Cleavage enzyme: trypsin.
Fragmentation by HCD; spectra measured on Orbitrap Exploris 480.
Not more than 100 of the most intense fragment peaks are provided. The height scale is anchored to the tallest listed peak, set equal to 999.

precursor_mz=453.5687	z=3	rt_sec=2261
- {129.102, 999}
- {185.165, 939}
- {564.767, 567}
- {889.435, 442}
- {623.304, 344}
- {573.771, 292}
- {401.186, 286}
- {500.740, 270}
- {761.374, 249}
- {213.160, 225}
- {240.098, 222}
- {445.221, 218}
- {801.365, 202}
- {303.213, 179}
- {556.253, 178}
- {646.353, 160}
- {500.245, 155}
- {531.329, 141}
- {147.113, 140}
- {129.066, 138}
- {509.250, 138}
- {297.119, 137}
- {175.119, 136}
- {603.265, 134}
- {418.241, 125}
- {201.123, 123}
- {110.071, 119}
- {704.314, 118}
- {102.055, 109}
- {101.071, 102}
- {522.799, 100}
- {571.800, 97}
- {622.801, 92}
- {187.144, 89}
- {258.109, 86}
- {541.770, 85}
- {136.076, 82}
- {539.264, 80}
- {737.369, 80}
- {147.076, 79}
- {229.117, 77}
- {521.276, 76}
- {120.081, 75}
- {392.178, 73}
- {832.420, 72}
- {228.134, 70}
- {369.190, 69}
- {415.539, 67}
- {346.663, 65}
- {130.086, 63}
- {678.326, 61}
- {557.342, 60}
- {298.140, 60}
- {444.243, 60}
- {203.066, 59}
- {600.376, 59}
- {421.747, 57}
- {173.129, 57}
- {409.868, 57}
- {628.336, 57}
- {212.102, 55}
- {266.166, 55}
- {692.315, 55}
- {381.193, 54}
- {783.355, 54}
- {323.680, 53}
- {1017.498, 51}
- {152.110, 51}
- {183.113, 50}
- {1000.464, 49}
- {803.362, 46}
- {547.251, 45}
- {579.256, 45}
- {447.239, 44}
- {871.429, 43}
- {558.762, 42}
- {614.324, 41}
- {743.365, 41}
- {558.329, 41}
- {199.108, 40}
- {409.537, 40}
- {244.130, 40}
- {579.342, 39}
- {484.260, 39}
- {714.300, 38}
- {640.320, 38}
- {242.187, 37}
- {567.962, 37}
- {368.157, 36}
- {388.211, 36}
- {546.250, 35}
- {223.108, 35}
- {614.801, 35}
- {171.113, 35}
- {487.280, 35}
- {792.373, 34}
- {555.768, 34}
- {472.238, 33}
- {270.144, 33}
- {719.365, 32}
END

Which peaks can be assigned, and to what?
{"y1+ +K": 147.113, "y2+ +R": 303.213, "y2++": 152.110, "y3+ +D": 418.241, "y4+ +I": 531.329, "y4++": 266.166, "y5+ +D": 646.353, "y5++": 323.680, "y6+ +D": 761.374, "y6++": 381.193, "y7+ +A": 832.420, "y8+ +G": 889.435, "y8++": 445.221, "y9+ +Q": 1017.498, "y9++": 509.250, "y10++ +E": 573.771, "y11++ +V": 623.304, "b2+ +LV": 213.160, "y1-H2O+": 129.102, "y1-NH3+": 130.086, "y5-H2O+": 628.336, "y6-H2O+": 743.365, "y8-H2O+": 871.429, "y9-NH3+": 1000.464, "y9-H2O++": 500.245, "y9-NH3++": 500.740, "y10-H2O++": 564.767, "y11-NH3++": 614.801, "a2+": 185.165, "internal-GA": 129.066, "internal-VE-CO": 201.123, "internal-VE": 229.117, "internal-EQ-H2O": 240.098, "internal-EQ": 258.109, "immonium Q": 101.071, "immonium E": 102.055}

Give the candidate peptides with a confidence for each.
LVEQGADDIDRK - confident
Likely also present: IKDSLPTGSM[Oxidation]HR, charge 3, m/z 453.24; its peaks: y1+ 175.119, b2+ 242.187, b4+ 444.243, y5+ 603.265, y6+ 704.314, y7+ 801.365